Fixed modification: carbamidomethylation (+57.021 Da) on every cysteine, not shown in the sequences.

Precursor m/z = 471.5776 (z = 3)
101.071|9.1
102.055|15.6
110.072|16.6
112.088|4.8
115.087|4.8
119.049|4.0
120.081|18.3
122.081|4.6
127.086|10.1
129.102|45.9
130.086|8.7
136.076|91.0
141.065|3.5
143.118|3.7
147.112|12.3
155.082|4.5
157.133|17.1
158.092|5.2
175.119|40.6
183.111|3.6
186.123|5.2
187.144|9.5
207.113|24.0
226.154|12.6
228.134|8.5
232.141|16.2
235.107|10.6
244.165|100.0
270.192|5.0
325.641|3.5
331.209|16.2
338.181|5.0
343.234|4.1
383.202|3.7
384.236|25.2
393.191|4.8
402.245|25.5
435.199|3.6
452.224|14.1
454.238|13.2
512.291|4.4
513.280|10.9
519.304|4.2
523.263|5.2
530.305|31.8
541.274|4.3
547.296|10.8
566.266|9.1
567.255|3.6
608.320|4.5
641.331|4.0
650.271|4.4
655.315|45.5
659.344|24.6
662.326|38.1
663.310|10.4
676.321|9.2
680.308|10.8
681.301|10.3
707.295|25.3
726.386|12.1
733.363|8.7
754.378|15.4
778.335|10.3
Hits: {"REPASNVEQAVGR": 0.99}
Elemental formula: C57H97N21O21
Precursor mass error: -4.1 ppm
Explained intensity: 35%
Bond coverage: 10 of 12
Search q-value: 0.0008
Observed mass: 1411.711 Da
Identified fragments:
101.071|9.1 "imm. Q"
102.055|15.6 "imm. E"
110.072|16.6 "none"
112.088|4.8 "imm. R-NH3"
115.087|4.8 "none"
119.049|4.0 "none"
120.081|18.3 "none"
122.081|4.6 "none"
127.086|10.1 "none"
129.102|45.9 "none"
130.086|8.7 "none"
136.076|91.0 "none"
141.065|3.5 "none"
143.118|3.7 "none"
147.112|12.3 "none"
155.082|4.5 "none"
157.133|17.1 "none"
158.092|5.2 "y1-NH3"
175.119|40.6 "y1"
183.111|3.6 "none"
186.123|5.2 "none"
187.144|9.5 "none"
207.113|24.0 "none"
226.154|12.6 "none"
228.134|8.5 "internal AVG"
232.141|16.2 "y2"
235.107|10.6 "none"
244.165|100.0 "none"
270.192|5.0 "none"
325.641|3.5 "none"
331.209|16.2 "y3"
338.181|5.0 "none"
343.234|4.1 "none"
383.202|3.7 "b3"
384.236|25.2 "y4-H2O"
393.191|4.8 "none"
402.245|25.5 "y4"
435.199|3.6 "none"
452.224|14.1 "none"
454.238|13.2 "b4"
512.291|4.4 "none"
513.280|10.9 "y5-NH3"
519.304|4.2 "none"
523.263|5.2 "b5-H2O"
530.305|31.8 "y5"
541.274|4.3 "b5"
547.296|10.8 "none"
566.266|9.1 "none"
567.255|3.6 "none"
608.320|4.5 "none"
641.331|4.0 "y6-H2O"
650.271|4.4 "none"
655.315|45.5 "b6"
659.344|24.6 "y6"
662.326|38.1 "none"
663.310|10.4 "none"
676.321|9.2 "none"
680.308|10.8 "none"
681.301|10.3 "none"
707.295|25.3 "none"
726.386|12.1 "a7"
733.363|8.7 "none"
754.378|15.4 "b7"
778.335|10.3 "none"

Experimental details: The specimen is from Phormidium sp. OSCR. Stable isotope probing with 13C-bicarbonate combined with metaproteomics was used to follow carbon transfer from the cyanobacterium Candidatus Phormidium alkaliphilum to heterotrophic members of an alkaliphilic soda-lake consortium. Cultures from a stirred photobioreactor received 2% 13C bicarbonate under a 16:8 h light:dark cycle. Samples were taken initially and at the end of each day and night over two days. Cell pellets lysed in SDT buffer with bead beating and heating; FASP tryptic digestion; nanoLC on 50 cm PepMap C18 column, 260 min gradient, Q Exactive Plus Orbitrap; 13C/12C of peptides by Calis-p. Experimental condition: material: cell pellet; treatment: 13C-bicarbonate (2% 13C); setting: stirred photobioreactor, 16:8 h light:dark. The peptides result from digestion with trypsin. MS2 fragmentation method: HCD.